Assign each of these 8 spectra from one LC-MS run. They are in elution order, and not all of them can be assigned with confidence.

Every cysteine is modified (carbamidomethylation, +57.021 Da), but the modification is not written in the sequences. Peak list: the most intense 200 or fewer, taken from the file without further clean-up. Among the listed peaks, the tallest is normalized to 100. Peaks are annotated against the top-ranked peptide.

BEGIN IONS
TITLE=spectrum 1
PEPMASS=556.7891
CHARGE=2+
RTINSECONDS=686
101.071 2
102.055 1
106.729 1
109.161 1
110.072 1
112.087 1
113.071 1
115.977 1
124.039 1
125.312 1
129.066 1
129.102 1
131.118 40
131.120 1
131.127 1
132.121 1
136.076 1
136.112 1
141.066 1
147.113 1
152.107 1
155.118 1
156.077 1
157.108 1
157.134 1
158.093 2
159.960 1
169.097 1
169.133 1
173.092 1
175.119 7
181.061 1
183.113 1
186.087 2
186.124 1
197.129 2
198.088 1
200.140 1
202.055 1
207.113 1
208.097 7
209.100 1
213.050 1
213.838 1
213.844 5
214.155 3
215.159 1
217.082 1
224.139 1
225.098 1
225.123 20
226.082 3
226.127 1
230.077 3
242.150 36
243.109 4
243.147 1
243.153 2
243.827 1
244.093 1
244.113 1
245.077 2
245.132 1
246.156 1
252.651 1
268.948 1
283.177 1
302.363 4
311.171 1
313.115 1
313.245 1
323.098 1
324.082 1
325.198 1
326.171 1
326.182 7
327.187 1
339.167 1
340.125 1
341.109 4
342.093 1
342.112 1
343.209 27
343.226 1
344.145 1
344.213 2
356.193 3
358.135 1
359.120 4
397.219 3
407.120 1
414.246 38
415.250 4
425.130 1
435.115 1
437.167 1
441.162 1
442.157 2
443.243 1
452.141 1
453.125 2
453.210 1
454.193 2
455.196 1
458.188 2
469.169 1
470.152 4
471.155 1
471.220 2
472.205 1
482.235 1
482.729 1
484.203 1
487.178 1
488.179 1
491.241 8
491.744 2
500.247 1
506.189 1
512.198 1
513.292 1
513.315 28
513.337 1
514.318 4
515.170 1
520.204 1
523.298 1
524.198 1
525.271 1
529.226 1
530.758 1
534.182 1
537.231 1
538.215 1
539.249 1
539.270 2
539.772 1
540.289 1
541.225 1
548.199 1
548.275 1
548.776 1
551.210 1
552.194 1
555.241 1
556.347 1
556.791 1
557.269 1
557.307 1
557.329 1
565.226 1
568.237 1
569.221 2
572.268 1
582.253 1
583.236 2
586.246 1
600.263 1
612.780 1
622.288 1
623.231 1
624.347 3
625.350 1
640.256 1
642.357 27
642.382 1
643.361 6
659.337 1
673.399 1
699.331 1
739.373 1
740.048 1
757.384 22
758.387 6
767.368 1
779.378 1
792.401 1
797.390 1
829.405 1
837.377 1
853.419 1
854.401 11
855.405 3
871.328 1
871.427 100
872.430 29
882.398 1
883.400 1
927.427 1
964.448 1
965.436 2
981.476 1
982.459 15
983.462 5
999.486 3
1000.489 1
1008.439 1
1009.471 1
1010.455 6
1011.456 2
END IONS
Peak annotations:
y1	175.119
y2	246.156
y3	343.209
y4	414.246
y5	513.315
y6	642.357
y7	757.384
y8	871.427
y9	999.486
y9^2+	500.247
b2	242.150
b3	356.193
b4	471.220
b5	600.263
b6	699.331
y1-H2O	157.108
y1-NH3	158.093
y3-H2O	325.198
y3-NH3	326.182
y4-NH3	397.219
y6-H2O	624.347
y7-H2O	739.373
y8-H2O	853.419
y8-NH3	854.401
y9-H2O	981.476
y9-NH3	982.459
y9-H2O^2+	491.241
b2-H2O	224.139
b2-NH3	225.123
b3-NH3	339.167
b4-H2O	453.210
b4-NH3	454.193
b5-H2O	582.253
b5-NH3	583.236
a2	214.155
a5	572.268
prec-NH3^2+	548.275
prec^2+	556.791
int. AP	169.097
int. DE-CO	217.082
int. ND	230.077
int. QN	243.109
int. DE	245.077
int. NDE-H2O	341.109
int. DEV	344.145
int. QND	358.135
int. NDE	359.120
int. NDEV	458.188
int. QNDE	487.178
immonium Q	101.071
immonium E	102.055
immonium R-NH3	112.087
a2 isotope	215.159
b2-NH3 isotope	226.127
b2 isotope	243.153
y3-NH3 isotope	327.187
int. NDE-H2O isotope	342.112
y3 isotope	344.213
y4 isotope	415.250
b4-NH3 isotope	455.196
int. QNDE isotope	488.179
y9-H2O^2+ isotope	491.744
y5 isotope	514.318
prec-NH3^2+ isotope	548.776
y6-H2O isotope	625.350
y6 isotope	643.361
y7 isotope	758.387
y8-NH3 isotope	855.405
y8 isotope	872.430
y9-NH3 isotope	983.462
y9 isotope	1000.489
Interpretation: LQNDEVAPAR - near certain, 99%
Formula: C46H77N15O17 | Precursor mass error: +1.3 ppm | Order not fixed by the main ion series: none

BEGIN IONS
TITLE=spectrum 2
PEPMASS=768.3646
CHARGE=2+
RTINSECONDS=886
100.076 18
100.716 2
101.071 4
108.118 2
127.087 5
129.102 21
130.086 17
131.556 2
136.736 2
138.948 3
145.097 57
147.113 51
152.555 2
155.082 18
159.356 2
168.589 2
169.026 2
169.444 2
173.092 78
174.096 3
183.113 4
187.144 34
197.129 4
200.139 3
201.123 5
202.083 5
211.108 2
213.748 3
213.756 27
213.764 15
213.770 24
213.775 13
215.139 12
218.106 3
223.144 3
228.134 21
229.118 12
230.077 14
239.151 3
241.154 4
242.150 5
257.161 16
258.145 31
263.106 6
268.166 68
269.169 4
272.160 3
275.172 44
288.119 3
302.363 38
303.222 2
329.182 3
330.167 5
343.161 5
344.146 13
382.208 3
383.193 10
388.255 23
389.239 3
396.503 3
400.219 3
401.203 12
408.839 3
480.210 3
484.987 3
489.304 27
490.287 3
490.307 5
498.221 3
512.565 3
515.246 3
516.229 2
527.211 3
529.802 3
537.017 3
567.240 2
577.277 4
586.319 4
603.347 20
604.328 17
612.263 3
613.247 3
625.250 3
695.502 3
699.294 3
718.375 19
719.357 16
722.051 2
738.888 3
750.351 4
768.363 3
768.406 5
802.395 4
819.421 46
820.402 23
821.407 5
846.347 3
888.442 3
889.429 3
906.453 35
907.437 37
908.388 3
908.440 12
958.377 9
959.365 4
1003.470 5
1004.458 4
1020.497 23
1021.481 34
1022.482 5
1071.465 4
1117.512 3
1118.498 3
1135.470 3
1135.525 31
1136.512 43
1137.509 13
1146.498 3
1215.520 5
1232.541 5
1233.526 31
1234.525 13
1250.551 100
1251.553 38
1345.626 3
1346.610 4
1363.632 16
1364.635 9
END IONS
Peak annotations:
y1	147.113
y2	275.172
y3	388.255
y4	489.304
y5	603.347
y6	718.375
y7	819.421
y8	906.453
y9	1021.481
y10	1136.512
y11	1250.551
y12	1363.632
b2	173.092
b4	400.219
b5	515.246
y1-H2O	129.102
y1-NH3	130.086
y2-H2O	257.161
y2-NH3	258.145
y5-NH3	586.319
y7-NH3	802.395
y8-H2O	888.442
y8-NH3	889.429
y9-H2O	1003.470
y9-NH3	1004.458
y10-H2O	1118.498
y11-H2O	1232.541
y11-NH3	1233.526
y12-H2O	1345.626
y12-NH3	1346.610
b2-H2O	155.082
b3-H2O	268.166
b4-H2O	382.208
b4-NH3	383.193
b5-NH3	498.221
b6-H2O	612.263
b6-NH3	613.247
b7-H2O	699.294
a2	145.097
prec^2+	768.363
int. TL-CO	187.144
int. TL-H2O	197.129
int. LN-CO	200.139
int. ND-CO	202.083
int. TL	215.139
int. LN	228.134
int. ND	230.077
int. LQ	242.150
int. TLN	329.182
int. LND	343.161
immonium Q	101.071
b2 isotope	174.096
b3-H2O isotope	269.169
y4 isotope	490.307
y9 isotope	1022.482
y10 isotope	1137.509
y11-NH3 isotope	1234.525
y11 isotope	1251.553
y12 isotope	1364.635
Interpretation: ATLNDN(+0.98)STDNTLQK - likely, 80% / ATLNDNSTDN(+0.98)TLQK - long shot, 15%

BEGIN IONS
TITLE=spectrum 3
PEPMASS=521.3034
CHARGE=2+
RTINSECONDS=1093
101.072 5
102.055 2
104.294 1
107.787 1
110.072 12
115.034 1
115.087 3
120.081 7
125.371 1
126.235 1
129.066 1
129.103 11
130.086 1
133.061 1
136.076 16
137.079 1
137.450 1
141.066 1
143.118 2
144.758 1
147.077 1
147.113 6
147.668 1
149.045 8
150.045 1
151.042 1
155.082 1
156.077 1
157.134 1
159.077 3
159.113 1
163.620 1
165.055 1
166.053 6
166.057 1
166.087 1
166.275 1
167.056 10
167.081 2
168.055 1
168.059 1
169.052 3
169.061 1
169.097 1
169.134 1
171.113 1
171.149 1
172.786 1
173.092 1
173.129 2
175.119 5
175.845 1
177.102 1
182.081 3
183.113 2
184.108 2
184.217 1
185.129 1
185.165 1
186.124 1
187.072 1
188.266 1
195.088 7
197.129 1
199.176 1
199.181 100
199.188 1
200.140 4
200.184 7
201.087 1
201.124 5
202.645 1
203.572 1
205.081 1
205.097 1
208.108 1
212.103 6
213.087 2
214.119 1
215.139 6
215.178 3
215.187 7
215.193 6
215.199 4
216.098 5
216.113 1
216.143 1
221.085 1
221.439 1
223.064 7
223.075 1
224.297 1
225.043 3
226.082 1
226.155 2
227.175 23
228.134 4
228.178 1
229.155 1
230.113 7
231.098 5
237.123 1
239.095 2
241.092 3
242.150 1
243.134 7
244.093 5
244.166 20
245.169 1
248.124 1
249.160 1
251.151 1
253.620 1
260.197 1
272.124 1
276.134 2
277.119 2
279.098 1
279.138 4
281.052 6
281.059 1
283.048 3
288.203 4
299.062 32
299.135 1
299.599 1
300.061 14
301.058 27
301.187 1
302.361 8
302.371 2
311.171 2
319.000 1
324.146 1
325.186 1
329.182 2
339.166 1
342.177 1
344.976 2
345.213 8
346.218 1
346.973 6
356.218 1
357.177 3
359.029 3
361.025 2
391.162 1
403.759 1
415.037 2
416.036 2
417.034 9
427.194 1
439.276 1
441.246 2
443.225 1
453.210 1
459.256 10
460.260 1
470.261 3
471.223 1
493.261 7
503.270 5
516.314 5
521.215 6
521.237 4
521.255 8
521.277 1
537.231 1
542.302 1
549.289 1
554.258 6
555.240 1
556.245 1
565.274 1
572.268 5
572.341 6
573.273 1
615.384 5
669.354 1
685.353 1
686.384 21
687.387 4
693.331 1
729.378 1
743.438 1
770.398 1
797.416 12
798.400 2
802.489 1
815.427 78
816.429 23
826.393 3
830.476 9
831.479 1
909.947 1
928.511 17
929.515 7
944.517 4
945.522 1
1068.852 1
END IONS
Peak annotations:
y1	147.113
y2	244.166
y3	345.213
y4	459.256
y5	572.341
y6	686.384
y7	815.427
y8	928.511
b2	227.175
b3	356.218
b4	470.261
y1-H2O	129.103
y1-NH3	130.086
y2-H2O	226.155
y4-H2O	441.246
y6-NH3	669.354
y7-H2O	797.416
y7-NH3	798.400
a2	199.181
int. NI-CO	200.140
int. IE-CO	215.139
int. NT	216.098
int. EN-H2O	226.082
int. NI	228.134
int. IE	243.134
int. EN	244.093
int. INT-H2O	311.171
int. INT	329.182
int. IEN-H2O	339.166
int. NIN	342.177
int. IEN	357.177
int. NINT	443.225
int. ENIN	471.223
immonium E	102.055
a2 isotope	200.184
b2 isotope	228.178
y2 isotope	245.169
y3 isotope	346.218
y4 isotope	460.260
y6 isotope	687.387
y7 isotope	816.429
y8 isotope	929.515
Interpretation: IIENINTPK - near certain, 99%
Formula: C46H80N12O15 | Precursor mass error: +5.4 ppm | Order not fixed by the main ion series: none

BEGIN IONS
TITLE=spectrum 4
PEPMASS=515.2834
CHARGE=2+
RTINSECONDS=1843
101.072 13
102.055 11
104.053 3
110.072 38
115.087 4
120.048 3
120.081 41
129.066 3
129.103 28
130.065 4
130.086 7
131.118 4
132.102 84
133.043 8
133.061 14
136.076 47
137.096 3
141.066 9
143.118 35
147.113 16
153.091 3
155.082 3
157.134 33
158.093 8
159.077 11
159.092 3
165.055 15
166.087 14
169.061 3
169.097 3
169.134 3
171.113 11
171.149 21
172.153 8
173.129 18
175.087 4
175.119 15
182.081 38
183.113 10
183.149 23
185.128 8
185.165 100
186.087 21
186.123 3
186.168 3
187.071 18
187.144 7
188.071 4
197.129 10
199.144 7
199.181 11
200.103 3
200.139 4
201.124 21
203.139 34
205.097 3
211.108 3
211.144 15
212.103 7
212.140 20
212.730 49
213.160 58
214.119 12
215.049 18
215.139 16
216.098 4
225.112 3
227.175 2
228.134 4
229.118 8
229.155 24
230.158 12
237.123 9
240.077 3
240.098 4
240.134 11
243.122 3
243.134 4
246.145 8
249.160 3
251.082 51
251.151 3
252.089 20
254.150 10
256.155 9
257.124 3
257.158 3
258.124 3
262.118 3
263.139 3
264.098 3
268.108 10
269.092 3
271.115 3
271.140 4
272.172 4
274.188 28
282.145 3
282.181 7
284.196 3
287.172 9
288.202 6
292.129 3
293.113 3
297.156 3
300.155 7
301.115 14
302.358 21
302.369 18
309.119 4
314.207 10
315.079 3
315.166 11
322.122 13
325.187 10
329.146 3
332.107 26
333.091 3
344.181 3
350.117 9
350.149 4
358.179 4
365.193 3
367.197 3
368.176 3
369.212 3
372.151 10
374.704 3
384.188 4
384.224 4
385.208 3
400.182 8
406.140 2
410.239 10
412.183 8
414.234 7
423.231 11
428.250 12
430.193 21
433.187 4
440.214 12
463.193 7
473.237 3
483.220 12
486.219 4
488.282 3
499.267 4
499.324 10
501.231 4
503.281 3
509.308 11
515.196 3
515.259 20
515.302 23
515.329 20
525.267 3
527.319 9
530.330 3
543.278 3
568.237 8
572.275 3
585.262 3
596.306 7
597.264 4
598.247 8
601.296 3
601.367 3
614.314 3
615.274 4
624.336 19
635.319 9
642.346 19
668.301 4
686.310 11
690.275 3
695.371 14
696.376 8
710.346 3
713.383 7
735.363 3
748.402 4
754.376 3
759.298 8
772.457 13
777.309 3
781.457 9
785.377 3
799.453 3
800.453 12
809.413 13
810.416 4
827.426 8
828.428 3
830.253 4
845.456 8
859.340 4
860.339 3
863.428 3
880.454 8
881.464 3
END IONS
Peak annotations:
y1	132.102
y2	203.139
b2	213.160
b3	314.207
b5	428.250
b6	527.319
b7	642.346
b8	713.383
b9	827.426
y2-H2O	185.128
y3-NH3	300.155
y5-NH3	486.219
b5-H2O	410.239
b6-H2O	509.308
b7-H2O	624.336
b8-H2O	695.371
b9-H2O	809.413
b10-H2O	880.454
a2	185.165
a6	499.324
int. GGV	214.119
int. TGG	216.098
int. ANA	257.124
int. DAN	301.115
int. TGGV	315.166
int. GGVD	329.146
int. DANA	372.151
int. VDAN	400.182
a2 isotope	186.168
b8-H2O isotope	696.376
b9-H2O isotope	810.416
b9 isotope	828.428
b10-H2O isotope	881.464
Interpretation: VLTGGVDANAL - near certain, 99%
Formula: C44H76N12O16 | Precursor mass error: +2.0 ppm | Order not fixed by the main ion series: V1-L2

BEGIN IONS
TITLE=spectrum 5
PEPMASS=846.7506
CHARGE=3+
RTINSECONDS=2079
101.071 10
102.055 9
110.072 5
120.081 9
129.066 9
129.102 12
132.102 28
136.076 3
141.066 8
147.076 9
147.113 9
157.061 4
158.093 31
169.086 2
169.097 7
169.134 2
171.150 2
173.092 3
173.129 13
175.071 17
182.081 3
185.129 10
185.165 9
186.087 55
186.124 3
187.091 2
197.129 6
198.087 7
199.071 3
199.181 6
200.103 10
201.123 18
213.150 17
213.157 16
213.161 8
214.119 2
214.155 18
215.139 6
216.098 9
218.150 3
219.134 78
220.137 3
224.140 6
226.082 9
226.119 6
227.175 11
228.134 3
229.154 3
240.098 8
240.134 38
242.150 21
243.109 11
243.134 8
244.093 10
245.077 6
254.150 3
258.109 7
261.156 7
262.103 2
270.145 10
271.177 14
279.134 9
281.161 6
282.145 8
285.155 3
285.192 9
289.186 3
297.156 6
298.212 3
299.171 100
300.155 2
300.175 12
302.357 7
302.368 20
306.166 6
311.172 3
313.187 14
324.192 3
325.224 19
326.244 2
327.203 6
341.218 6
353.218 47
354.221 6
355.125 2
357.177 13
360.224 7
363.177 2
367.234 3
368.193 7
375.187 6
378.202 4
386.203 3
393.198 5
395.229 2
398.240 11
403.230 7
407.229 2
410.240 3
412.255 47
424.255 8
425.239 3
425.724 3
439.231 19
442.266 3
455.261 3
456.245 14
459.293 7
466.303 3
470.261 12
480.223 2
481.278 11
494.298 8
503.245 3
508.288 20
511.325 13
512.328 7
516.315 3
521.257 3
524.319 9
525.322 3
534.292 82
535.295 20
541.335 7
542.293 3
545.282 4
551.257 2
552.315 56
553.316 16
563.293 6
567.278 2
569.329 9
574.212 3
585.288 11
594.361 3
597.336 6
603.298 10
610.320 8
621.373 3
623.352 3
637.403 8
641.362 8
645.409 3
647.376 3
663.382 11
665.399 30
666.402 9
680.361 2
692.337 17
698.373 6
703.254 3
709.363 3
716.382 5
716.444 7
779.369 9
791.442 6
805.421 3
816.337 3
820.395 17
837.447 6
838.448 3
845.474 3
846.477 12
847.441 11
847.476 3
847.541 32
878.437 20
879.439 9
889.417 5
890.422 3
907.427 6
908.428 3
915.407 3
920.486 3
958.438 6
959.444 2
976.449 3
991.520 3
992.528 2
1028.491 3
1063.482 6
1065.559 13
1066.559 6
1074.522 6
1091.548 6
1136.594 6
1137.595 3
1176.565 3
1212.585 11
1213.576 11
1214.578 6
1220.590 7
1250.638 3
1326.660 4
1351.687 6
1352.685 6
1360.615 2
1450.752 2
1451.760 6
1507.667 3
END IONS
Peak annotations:
y1	132.102
y2	219.134
y3	306.166
y4	393.198
y5	521.257
y11	1212.585
b2	186.087
b3	299.171
b4	412.255
b5	511.325
b12	1326.660
y2-H2O	201.123
y4-H2O	375.187
y5-H2O	503.245
b3-H2O	281.161
b3-NH3	282.145
b4-NH3	395.229
b5-NH3	494.298
a2	158.093
a3	271.177
int. SSS-H2O	244.093
int. SSS	262.103
int. AIL	298.212
int. ILV	326.244
int. LVN	327.203
int. PQH	363.177
int. LVNQ	455.261
int. PQHSL	563.293
int. PQHSLE	692.337
immonium Q	101.071
immonium E	102.055
immonium H	110.072
b2 isotope	187.091
y2 isotope	220.137
b3 isotope	300.175
b5 isotope	512.328
Interpretation: NAILVNQSEDELPQHSLEQSSSL - very likely, 90%
Formula: C106H172N30O42 | Precursor mass error: +2.1 ppm | Order not fixed by the main ion series: N1-A2, N6-L12, P13-E18

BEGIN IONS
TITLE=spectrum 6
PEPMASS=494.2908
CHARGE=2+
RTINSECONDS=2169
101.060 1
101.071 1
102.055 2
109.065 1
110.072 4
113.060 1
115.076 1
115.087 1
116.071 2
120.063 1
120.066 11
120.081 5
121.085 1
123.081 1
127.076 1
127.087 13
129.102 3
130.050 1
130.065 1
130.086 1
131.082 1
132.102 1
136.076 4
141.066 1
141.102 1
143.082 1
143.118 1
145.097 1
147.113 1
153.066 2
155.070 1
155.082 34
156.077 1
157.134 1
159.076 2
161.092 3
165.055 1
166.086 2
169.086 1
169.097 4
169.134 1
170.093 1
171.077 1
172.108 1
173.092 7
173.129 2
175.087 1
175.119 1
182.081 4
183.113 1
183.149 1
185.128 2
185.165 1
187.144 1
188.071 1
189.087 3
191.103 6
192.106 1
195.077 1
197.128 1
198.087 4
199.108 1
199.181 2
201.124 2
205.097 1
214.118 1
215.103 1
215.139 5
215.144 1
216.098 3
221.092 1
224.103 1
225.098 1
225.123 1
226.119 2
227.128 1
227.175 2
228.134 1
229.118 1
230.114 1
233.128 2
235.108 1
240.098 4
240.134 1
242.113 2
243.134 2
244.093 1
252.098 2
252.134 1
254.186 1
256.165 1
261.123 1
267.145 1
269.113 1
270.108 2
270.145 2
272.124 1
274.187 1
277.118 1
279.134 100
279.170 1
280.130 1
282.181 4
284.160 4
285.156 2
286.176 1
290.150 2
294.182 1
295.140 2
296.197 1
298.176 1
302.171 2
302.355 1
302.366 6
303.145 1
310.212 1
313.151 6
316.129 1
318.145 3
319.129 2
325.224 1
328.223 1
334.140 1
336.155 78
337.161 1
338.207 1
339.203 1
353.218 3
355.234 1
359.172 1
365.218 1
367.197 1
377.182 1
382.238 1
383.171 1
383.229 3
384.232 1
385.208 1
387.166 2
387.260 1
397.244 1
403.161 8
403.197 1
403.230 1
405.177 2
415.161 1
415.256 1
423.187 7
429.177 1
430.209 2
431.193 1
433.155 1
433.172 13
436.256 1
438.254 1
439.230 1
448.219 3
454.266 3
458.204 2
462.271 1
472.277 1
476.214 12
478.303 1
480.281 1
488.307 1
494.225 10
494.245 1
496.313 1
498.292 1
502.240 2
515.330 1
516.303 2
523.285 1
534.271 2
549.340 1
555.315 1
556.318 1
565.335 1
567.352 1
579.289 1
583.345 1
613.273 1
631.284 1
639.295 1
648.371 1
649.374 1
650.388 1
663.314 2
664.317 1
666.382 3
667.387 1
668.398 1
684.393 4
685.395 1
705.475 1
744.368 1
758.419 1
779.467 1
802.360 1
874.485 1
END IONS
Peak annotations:
y1	120.066
y2	191.103
y5	472.277
b2	189.087
b3	302.171
b4	415.256
b5	516.303
b7	684.393
y1-H2O	102.055
y2-H2O	173.092
y3-H2O	286.176
y5-H2O	454.266
y6-H2O	555.315
b2-H2O	171.077
b3-H2O	284.160
b4-H2O	397.244
b5-H2O	498.292
b7-H2O	666.382
b8-H2O	779.467
a2	161.092
a4	387.260
a5	488.307
y2 isotope	192.106
y6-H2O isotope	556.318
b7-H2O isotope	667.387
b7 isotope	685.395
Interpretation: TSILTPAIAT - likely, 70% / TSILTPALAT - long shot, 20%

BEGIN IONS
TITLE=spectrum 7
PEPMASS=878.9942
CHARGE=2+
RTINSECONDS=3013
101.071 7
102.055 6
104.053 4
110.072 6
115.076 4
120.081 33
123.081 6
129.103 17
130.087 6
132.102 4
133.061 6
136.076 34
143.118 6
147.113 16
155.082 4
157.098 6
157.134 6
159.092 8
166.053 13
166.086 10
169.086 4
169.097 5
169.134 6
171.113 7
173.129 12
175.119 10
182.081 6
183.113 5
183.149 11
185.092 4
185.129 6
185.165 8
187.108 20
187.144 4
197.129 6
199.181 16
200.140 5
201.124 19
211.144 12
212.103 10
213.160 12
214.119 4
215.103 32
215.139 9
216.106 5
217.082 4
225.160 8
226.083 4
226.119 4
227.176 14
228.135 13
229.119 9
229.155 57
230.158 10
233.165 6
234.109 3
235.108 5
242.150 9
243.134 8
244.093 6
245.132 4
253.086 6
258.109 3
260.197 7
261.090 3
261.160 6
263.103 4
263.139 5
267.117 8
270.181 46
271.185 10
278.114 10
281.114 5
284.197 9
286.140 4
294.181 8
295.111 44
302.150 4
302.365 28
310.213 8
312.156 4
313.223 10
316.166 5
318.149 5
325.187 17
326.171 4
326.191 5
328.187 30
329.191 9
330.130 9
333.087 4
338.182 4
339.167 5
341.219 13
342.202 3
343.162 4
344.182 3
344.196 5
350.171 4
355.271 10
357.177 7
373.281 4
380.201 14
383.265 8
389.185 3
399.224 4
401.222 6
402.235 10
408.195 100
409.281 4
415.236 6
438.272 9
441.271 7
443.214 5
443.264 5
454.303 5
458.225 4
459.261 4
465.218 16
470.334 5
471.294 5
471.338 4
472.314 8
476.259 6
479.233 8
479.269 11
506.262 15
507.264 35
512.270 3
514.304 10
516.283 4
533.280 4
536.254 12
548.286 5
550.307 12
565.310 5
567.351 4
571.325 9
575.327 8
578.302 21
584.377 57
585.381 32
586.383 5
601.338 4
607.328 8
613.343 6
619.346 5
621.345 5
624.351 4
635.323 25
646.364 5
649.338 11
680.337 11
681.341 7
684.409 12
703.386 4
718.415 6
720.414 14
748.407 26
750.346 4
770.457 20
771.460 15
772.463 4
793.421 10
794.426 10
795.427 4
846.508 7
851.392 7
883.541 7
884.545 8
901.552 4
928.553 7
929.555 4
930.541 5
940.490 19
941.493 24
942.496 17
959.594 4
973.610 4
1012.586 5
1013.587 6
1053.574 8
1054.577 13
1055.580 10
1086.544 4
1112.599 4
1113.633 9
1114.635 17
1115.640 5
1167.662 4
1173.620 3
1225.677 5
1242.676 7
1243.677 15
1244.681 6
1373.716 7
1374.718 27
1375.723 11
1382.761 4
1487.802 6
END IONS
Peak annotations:
y1	147.113
y2	260.197
y3	373.281
y5	584.377
y6	770.457
y7	883.541
y8	1012.586
y9	1113.633
y10	1242.676
y11	1373.716
b2	157.098
b3	270.181
b4	383.265
b5	514.304
y1-NH3	130.087
y3-H2O	355.271
y5-NH3	567.351
a2	129.103
immonium E	102.055
immonium M	104.053
immonium W	159.092
b3 isotope	271.185
y5 isotope	585.381
y5 2nd isotope	586.383
y6 isotope	771.460
y6 2nd isotope	772.463
y7 isotope	884.545
y8 isotope	1013.587
y9 isotope	1114.635
y9 2nd isotope	1115.640
y10 isotope	1243.677
y10 2nd isotope	1244.681
y11 isotope	1374.718
y11 2nd isotope	1375.723
Interpretation: VGIIMETELWPNLIK with an M+1 precursor - very likely, 90%
Formula: C82H134N18O22S | Order not fixed by the main ion series: V1-G2, P11-N12

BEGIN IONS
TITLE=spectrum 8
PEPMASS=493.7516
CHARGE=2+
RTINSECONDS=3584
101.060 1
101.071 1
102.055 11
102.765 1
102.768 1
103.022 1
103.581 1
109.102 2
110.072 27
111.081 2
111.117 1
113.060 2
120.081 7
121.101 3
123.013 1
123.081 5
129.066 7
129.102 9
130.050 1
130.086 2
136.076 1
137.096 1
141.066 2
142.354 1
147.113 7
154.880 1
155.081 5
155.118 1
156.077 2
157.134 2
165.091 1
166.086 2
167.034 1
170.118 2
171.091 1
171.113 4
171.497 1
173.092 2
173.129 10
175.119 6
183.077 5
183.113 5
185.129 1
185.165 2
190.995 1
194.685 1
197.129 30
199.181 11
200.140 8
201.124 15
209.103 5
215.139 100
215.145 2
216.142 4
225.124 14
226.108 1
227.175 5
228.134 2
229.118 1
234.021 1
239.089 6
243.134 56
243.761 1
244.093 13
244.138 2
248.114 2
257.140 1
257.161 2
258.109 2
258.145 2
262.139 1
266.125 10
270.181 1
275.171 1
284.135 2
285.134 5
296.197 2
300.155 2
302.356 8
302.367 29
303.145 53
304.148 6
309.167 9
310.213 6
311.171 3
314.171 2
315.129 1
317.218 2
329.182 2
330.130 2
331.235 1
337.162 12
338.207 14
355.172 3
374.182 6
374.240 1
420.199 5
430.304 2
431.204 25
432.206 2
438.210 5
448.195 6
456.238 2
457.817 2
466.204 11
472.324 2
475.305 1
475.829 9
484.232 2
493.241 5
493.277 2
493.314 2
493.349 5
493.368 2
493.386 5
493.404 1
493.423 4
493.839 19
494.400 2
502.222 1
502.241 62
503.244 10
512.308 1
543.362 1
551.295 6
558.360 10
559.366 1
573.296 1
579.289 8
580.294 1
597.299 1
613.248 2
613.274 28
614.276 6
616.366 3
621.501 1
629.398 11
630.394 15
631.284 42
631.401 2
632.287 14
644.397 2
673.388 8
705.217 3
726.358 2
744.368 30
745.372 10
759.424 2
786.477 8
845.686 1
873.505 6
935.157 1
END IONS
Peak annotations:
y1	166.086
y2	303.145
y3	374.182
y4	431.204
y5	502.241
y6	631.284
y7	744.368
b2	243.134
y2-H2O	285.134
y6-H2O	613.274
y7-H2O	726.358
b2-H2O	225.124
b3-H2O	338.207
a1	102.055
a2	215.139
int. AG-CO	101.071
int. AG	129.066
int. LL-CO	199.181
int. AH	209.103
int. LL	227.175
int. EAG	258.109
int. GAH	266.125
int. LEA	314.171
int. AGAH	337.162
immonium H	110.072
immonium F	120.081
a2 isotope	216.142
b2 isotope	244.138
y2 isotope	304.148
y4 isotope	432.206
y5 isotope	503.244
y6-H2O isotope	614.276
y6 isotope	632.287
y7 isotope	745.372
Interpretation: ELLEAGAHF - near certain, 99%
Formula: C45H67N11O14 | Precursor mass error: +1.8 ppm | Order not fixed by the main ion series: E1-L2

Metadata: Source organism: Legionella pneumophila. Peptides were generated by digestion with trypsin. The mass spectrometer used was Q Exactive, with HCD as the fragmentation method.